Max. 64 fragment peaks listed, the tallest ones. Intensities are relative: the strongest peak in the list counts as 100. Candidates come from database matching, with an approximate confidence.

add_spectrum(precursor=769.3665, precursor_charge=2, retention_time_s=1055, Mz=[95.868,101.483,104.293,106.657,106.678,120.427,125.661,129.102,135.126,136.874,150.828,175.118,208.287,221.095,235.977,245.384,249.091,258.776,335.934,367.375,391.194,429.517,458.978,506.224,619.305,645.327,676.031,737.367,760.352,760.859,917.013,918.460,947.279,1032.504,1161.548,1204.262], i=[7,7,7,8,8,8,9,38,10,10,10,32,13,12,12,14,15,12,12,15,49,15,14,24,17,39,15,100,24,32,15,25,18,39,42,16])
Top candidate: M(ox)TKENGNKLDSER [very high, 99%]
Elemental formula: C60H104N20O25S | Matched intensity: 61% | Bonds covered: 8 of 12 | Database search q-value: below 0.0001 | Residues the ladder does not order: M1-T2, G6-K8, S11-E12
Ion assignments:
mz,ion
175.12,y1
391.19,y3
619.31,y5
918.46,y8
1161.55,y10
645.33,y11²⁺
249.09,b2
506.22,b4
1032.50,b9
221.10,a2
737.37,precursor-CH4SO²⁺
760.35,precursor-H2O²⁺
760.86,precursor-NH3²⁺

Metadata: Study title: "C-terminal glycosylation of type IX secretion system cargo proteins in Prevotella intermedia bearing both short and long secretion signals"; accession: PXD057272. Taxonomy: Prevotella intermedia ATCC 25611 = DSM 20706. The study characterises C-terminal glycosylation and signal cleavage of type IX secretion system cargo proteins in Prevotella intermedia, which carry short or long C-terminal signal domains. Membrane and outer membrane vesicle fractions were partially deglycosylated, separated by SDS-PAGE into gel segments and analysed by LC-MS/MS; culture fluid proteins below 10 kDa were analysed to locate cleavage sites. Enzyme: trypsin. Instrument of acquisition: Orbitrap Fusion Lumos.